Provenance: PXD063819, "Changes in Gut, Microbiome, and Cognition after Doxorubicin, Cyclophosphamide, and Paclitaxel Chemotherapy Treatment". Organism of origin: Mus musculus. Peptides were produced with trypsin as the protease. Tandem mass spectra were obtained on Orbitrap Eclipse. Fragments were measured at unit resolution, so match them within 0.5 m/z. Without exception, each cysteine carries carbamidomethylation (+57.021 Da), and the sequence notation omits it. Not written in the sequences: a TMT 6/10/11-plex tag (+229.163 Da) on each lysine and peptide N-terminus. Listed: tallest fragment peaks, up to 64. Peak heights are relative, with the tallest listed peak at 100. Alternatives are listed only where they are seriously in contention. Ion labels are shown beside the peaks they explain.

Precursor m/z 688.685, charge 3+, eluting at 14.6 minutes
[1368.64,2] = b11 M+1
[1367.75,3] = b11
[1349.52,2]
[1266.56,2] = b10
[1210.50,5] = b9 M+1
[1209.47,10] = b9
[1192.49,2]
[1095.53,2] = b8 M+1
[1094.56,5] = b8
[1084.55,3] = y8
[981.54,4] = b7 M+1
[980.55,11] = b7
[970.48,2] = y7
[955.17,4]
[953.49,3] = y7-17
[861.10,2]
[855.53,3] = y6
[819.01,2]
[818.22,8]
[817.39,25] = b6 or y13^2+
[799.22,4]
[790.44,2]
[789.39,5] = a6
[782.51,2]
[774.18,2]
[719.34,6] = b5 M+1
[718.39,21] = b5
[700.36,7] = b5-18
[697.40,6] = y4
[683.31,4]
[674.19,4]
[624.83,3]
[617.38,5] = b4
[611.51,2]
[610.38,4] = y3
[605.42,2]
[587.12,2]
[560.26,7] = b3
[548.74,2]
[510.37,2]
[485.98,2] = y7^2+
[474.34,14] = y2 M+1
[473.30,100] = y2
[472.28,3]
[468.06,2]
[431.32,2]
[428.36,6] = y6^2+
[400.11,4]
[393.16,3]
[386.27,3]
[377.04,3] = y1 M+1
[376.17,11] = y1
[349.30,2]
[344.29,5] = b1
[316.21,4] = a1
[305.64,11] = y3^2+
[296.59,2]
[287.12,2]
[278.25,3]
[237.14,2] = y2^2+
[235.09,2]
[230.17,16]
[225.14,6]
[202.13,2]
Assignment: NSEGTVYNDGTSHPK
Conf.: 99%
Chemical formula: C82[13C]8H140N22[15N]2O31
Cleavages seen: 12 of 14
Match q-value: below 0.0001
Source protein: Hephaestin (Heph, Q9Z0Z4)
Species: Mus musculus